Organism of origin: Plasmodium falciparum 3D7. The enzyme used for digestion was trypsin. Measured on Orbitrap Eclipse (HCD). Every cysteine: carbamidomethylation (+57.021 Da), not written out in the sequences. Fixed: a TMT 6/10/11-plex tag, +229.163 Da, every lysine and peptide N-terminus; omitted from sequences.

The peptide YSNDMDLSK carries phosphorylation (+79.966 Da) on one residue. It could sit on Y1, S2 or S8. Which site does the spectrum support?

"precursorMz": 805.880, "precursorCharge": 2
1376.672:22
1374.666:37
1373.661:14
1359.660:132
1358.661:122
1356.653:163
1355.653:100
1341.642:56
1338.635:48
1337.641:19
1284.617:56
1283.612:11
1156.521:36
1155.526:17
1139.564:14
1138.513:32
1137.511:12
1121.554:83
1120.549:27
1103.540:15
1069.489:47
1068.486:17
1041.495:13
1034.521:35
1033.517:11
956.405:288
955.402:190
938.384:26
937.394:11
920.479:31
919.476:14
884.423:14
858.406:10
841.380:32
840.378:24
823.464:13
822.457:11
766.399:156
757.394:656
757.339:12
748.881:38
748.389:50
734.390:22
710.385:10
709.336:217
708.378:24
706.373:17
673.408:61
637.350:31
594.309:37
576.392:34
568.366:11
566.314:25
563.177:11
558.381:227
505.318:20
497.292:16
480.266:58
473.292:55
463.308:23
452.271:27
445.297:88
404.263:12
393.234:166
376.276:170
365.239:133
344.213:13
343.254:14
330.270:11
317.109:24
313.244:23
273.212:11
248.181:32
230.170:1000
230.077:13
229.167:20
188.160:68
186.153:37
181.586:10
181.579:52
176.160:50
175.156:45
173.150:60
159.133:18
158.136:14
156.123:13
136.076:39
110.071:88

S8 accounts for b(2)+ at 480.266, b(4)+ at 709.336 and b(6)+ at 955.402, which S2 cannot do. Compatible with b(1)+ at 393.234, b(4)+ at 709.336 and b(6)+ at 955.402: S8. Not compatible: Y1. The site turns out to be S8: YSNDMDLS(ph)K.

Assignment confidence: very high
Ions assigned: 136.076 -> Imm-Y, 230.170 -> whole tag, 317.109 -> internal-SND, 365.239 -> a(1)+, 376.276 -> y(1)+, 393.234 -> b(1)+, 445.297 -> y(2)-H3PO4+, 452.271 -> a(2)+, 480.266 -> b(2)+, 558.381 -> y(3)-H3PO4+, 566.314 -> a(3)+, 594.309 -> b(3)+, 673.408 -> y(4)-H3PO4+, 709.336 -> b(4)+, 840.378 -> b(5)+, 884.423 -> y(5)-H2O+, 919.476 -> y(6)-H3PO4+, 937.394 -> b(6)-H2O+, 938.384 -> b(6)-NH3+, 955.402 -> b(6)+, 1033.517 -> y(7)-H3PO4+, 1068.486 -> b(7)+, 1120.549 -> y(8)-H3PO4+, 1137.511 -> b(8)-H3PO4+